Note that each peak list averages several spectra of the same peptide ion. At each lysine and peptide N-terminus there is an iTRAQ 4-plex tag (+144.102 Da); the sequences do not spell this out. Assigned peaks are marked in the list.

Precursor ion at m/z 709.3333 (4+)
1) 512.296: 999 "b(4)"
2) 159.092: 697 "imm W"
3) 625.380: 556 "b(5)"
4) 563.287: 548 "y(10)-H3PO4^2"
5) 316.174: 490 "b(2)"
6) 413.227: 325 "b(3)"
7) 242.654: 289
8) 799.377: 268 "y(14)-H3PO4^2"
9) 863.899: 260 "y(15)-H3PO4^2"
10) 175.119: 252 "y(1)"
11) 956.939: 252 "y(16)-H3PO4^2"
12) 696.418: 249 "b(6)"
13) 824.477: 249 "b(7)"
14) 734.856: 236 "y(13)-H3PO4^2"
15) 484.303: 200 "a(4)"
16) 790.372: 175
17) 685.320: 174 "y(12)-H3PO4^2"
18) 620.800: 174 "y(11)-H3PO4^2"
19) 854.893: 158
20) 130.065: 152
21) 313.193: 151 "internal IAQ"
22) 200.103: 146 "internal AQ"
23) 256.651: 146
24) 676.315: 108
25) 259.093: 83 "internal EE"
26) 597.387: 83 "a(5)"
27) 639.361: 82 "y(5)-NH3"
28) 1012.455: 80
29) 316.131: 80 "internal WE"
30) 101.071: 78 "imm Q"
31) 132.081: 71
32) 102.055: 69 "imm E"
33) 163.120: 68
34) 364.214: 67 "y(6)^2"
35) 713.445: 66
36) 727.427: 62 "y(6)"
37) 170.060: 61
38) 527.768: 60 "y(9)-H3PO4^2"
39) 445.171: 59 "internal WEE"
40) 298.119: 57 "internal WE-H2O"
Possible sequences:
- GNPVIAQWEEVEDAS(ph)EEAPLRDR (99%)
Mods: phosphorylation on S15
Molecular formula: C115[13C]3H185N33[15N]O45P
Theoretical neutral mass: 2833.3042 Da
Explained intensity: 84%
Backbone bonds with an ion: 8 of 22

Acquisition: Source species: Mus musculus. Dissociation method: HCD.